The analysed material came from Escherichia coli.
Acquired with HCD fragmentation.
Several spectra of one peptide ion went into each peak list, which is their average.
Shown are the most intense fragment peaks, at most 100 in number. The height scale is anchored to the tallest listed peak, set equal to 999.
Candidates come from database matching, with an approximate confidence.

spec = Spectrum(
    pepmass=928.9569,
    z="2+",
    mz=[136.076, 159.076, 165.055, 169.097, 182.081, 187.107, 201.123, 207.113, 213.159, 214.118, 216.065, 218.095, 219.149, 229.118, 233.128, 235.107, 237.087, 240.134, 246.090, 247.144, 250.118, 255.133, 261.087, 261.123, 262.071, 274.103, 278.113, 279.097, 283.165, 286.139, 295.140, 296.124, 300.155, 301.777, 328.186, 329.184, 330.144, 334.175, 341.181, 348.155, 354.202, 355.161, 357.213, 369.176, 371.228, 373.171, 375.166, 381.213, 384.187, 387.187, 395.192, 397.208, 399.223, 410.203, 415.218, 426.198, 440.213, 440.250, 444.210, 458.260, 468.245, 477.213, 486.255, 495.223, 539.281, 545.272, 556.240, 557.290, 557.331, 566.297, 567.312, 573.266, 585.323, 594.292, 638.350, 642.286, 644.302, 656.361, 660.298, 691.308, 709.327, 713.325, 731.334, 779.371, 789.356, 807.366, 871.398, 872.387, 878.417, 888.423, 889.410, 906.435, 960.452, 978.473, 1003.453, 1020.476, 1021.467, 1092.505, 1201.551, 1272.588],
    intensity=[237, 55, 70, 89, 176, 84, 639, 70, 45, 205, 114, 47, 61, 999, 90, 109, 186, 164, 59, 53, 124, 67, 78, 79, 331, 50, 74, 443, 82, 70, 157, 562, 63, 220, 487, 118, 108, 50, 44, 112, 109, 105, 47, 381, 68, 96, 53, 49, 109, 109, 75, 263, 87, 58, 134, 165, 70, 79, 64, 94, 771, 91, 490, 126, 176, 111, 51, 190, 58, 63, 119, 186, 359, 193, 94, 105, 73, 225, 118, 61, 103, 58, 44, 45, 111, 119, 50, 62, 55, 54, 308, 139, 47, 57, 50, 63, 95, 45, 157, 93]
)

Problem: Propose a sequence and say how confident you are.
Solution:
* DLVSAVAPTNPYSFVNY: 99%

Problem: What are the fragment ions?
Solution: 136.076 [imm Y] | 159.076 [internal SA] | 169.097 [internal AP] | 182.081 [y1] | 187.107 [internal VS] | 201.123 [a2] | 207.113 [internal SF-CO] | 213.159 [internal LV] | 214.118 [internal VN] | 219.149 [internal FV-CO] | 229.118 [b2] | 233.128 [internal PY-CO] | 235.107 [internal SF] | 247.144 [internal FV] | 261.123 [internal PY] | 278.113 [y2-H2O] | 279.097 [y2-NH3] | 296.124 [y2] | 328.186 [b3] | 329.184 [internal SAVA] | 330.144 [internal PYS-H2O] | 334.175 [internal SFV] | 348.155 [internal PYS] | 357.213 [internal VSAV] | 371.228 [internal LVSA] | 375.166 [internal NPY] | 384.187 [internal APTN] | 395.192 [y3] | 397.208 [b4-H2O] | 410.203 [internal PTNP] | 415.218 [b4] | 458.260 [a5] | 468.245 [b5-H2O] | 486.255 [b5] | 495.223 [internal PYSF] | 557.331 [a6] | 567.312 [b6-H2O] | 573.266 [internal PTNPY] | 585.323 [b6] | 594.292 [internal PYSFV] | 638.350 [b7-H2O] | 656.361 [b7] | 660.298 [internal PTNPYS] | 871.398 [y7-H2O] | 872.387 [y7-NH3] | 889.410 [y7] | 1003.453 [y8] | 1201.551 [y10] | 1272.588 [y11]

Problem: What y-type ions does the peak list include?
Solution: y1, y2, y3, y7, y8, y10 and y11.

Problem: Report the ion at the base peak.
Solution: m/z 229.118: b2, the first 2 residues (DL), charge 1+.

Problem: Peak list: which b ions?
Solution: b2, b3, b4, b5, b6 and b7.

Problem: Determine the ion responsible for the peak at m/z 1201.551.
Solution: The identity of the m/z 1201.551 peak is y10: the last 10 residues (PTNPYSFVNY), charge 1+.